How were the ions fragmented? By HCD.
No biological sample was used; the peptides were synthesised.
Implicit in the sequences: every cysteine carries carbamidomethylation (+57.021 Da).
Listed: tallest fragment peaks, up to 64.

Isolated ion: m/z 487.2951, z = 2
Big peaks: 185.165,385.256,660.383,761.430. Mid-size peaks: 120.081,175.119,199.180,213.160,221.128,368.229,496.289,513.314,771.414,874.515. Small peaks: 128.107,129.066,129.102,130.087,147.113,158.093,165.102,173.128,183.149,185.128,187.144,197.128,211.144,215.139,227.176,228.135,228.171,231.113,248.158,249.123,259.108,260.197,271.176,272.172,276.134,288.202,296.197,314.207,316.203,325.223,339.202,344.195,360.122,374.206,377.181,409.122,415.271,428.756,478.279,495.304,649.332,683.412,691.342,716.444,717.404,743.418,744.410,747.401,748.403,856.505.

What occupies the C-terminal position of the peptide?
Arginine, R.

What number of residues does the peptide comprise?
8 residues.

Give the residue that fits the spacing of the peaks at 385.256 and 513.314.
Between the peaks lies a gap of 128.058, matching glutamine (Q), for which the residue mass is 128.059.

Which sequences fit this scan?
#1 VLTFQPLR 99%

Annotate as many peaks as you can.
y6 761.430; a2 185.165; y3 385.256; y5 660.383; y1 175.119; y3-NH3 368.229; b2 213.160; y4 513.314; internal-TF-CO 221.128; y4-NH3 496.289; y7 874.515; Imm-F 120.081; y4-H2O 495.304; internal-FQ 276.134; internal-PL 211.144; internal-TF 249.123; b3-H2O 296.197; internal-PL-CO 183.149; internal-LT 215.139; y7-H2O 856.505; b3 314.207; internal-TF-H2O 231.113; internal-TFQ 377.181; y2-NH3 271.176; y1-NH3 158.093; y6-NH3 744.410; y6-H2O 743.418; internal-LT-CO 187.144; y7-H2O^2 428.756; internal-QPL 339.202; y2 288.202; internal-LT-H2O 197.128

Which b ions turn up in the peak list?
b2 and b3.

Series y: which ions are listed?
y1, y2, y3, y4, y5, y6 and y7.

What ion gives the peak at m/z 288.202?
m/z 288.202 represents y2, namely the last 2 residues (LR), charge 1+.